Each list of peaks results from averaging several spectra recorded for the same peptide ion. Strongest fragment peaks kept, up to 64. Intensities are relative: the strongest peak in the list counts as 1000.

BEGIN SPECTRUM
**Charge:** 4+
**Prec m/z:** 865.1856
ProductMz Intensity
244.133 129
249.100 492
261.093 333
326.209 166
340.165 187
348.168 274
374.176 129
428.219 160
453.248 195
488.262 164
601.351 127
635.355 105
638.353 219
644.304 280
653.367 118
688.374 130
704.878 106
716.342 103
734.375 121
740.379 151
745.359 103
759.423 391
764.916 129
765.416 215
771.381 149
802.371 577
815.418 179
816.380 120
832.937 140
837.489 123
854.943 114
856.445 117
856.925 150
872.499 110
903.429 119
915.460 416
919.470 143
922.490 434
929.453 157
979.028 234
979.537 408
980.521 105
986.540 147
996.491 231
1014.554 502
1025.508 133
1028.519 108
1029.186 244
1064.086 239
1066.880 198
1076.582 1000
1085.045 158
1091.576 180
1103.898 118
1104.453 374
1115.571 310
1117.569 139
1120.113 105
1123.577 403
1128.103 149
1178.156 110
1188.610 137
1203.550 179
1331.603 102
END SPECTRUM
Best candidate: GRDANDTGSTEVQVALLTAQINHLQGHFAEHK
How sure: good, 90%
PTMs: none
Formula: C147H233N47O50
Bonds covered: 8 of 31
Source protein: Small ribosomal subunit protein uS15 (rpsO, P0ADZ4)
Organism: Escherichia coli
Interpreted peaks: 249.10 b5-17^2 | 771.38 y13-17^2 | 815.42 y14^2 | 856.93 y15-18^2 | 922.49 y16^2 | 979.03 y17^2 | 979.54 y17^2+i | 1014.55 y18^2 | 1064.09 y19^2 | 1104.45 b11 | 1128.10 b22^2 | 1203.55 b12 | 1331.60 b13

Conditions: The sample under study is from Escherichia coli. Frag. method: HCD.